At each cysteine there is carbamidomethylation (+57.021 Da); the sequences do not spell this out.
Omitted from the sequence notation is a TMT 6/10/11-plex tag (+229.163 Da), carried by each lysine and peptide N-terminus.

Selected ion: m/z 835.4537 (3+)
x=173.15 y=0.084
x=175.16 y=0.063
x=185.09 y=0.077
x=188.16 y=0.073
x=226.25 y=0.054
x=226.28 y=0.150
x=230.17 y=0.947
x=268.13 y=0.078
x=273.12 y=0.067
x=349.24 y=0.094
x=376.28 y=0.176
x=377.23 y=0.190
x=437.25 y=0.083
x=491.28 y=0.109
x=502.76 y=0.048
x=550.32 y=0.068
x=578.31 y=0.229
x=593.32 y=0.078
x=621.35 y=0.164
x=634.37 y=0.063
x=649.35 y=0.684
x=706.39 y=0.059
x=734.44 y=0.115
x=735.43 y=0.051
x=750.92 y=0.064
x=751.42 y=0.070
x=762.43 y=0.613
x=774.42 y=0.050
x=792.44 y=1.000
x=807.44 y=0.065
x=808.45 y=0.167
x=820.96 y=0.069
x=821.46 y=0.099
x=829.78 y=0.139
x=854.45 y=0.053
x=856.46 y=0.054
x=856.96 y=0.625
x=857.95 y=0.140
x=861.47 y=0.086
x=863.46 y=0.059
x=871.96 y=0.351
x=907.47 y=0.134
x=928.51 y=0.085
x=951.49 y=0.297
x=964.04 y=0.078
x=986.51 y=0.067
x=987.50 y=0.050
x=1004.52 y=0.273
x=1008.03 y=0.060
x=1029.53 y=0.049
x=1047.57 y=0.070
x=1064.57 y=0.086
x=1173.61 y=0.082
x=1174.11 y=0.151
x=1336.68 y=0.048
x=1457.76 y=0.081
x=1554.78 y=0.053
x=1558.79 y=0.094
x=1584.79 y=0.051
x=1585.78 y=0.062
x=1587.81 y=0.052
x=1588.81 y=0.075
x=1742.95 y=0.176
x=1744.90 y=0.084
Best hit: FNSAIPSTPSIRPN[Deamidated]GTSGNK [99%]
PTMs: deamidation on N14 | Formula: C103[13C]8H180N28[15N]2O35 | Share of listed intensity explained: 71% | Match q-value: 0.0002 | Protein: Cytoskeleton-associated protein 2-like (CKAP2L, Q8IYA6) | Position in protein: 386-405 | Organism: Homo sapiens | Measured neutral mass: 2503.339 Da | Residues the ladder does not order: P6-T8, P9-R12, S17-G18
Fragment annotation: y6 = 792.44, tag ion = 230.17, b4 = 649.35, b14^2 = 856.96, b5 = 762.43, y15^2 = 871.96, y8 = 1004.52, b3 = 578.31, b1 = 377.23, y15 = 1742.95, y1 = 376.28, precursor-NH3^3 = 829.78, y7 = 907.47, a5 = 734.44, b2 = 491.28, a1 = 349.24, y19^2 = 1064.57, y16^2 = 928.51, y17^2 = 964.04, int PS = 185.09, b8 = 1047.57, b12^2 13C = 751.42, a3 = 550.32, int NSA = 273.12, y8-H2O = 986.51, b12^2 = 750.92, y4 = 634.37, b18^2 = 1008.03, y15-NH3^2 = 863.46, y5 = 735.43, y8-NH3 = 987.50, y6-H2O = 774.42, y8^2 = 502.76

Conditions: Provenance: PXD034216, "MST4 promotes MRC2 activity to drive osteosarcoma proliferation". The sample derives from Homo sapiens. Conditions of this sample: strain: SaOS-2; material: osteosarcoma cells; tmt mix: MST4 overexpression and empty vector control, three replicates each. Enzyme used for proteolysis: trypsin. Peptides were fragmented with HCD and the spectra were recorded on Orbitrap Fusion.